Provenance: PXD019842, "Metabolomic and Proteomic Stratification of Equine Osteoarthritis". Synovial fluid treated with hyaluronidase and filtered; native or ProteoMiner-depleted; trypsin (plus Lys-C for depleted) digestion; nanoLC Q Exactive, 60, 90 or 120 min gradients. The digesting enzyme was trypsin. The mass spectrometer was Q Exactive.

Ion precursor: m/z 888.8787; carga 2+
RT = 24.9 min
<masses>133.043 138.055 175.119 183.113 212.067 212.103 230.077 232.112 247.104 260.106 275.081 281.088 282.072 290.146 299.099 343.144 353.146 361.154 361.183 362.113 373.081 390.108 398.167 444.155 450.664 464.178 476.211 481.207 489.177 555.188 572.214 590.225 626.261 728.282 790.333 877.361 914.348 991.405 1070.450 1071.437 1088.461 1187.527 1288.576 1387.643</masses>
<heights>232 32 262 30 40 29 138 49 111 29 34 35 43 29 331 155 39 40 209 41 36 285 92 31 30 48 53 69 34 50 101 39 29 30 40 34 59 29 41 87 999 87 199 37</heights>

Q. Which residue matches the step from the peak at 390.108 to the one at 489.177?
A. Gap: 99.069 | Match: valine (V) | Residue mass: 99.068

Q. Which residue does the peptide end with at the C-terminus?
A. Arginine (R)

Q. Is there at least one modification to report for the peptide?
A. Yes, the following: carbamidomethylation on C3.

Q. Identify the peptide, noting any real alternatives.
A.
  DNC[Carbamidomethyl]VTVPNSGQEDADR (99%)

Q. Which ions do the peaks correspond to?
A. Imm-C(cam) (133.043), y1 (175.119), b2-H2O (212.067), int PN (212.103), b2 (230.077), int C[Carbamidomethyl]V-CO (232.112), int C[Carbamidomethyl]V (260.106), int NC[Carbamidomethyl] (275.081), y2 (290.146), int C[Carbamidomethyl]VT-H2O (343.144), int C[Carbamidomethyl]VT (361.154), y3 (361.183), a3 (362.113), b3-NH3 (373.081), b3 (390.108), y4 (476.211), b4 (489.177), b5-H2O (572.214), b5 (590.225), y7 (790.333), y8 (877.361), y9 (991.405), y10-H2O (1070.450), y10-NH3 (1071.437), y10 (1088.461), y11 (1187.527), y12 (1288.576), y13 (1387.643)